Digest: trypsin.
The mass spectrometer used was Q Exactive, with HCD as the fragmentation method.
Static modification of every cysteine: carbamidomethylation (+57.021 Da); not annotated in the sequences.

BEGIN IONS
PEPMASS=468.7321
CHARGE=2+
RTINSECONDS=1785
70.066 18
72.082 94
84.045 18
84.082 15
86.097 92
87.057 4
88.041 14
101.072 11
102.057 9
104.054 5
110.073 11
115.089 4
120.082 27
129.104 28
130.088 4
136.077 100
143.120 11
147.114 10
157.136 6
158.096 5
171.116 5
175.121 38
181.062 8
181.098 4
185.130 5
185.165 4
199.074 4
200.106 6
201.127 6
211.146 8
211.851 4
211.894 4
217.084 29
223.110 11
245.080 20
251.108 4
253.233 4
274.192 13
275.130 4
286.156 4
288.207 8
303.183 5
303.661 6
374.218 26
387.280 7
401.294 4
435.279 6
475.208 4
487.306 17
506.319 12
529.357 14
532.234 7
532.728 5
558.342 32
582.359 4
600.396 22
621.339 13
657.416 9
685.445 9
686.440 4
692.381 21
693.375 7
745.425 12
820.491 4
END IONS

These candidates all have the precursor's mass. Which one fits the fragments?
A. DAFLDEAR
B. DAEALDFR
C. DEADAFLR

DEADAFLR, listed as C. Matches among the b and y ions: 1 for A, 2 for B and 7 for C.

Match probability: 0.99
Peak annotations: 84.05 is imm(E-H2O) | 86.10 is imm(L/I) | 88.04 is a1 | 102.06 is imm(E) | 120.08 is imm(F) | 158.10 is y1-NH3 | 175.12 is y1 | 217.08 is a2 | 245.08 is b2 | 288.21 is y2 | 435.28 is y3 | 506.32 is y4 | 621.34 is y5 | 692.38 is y6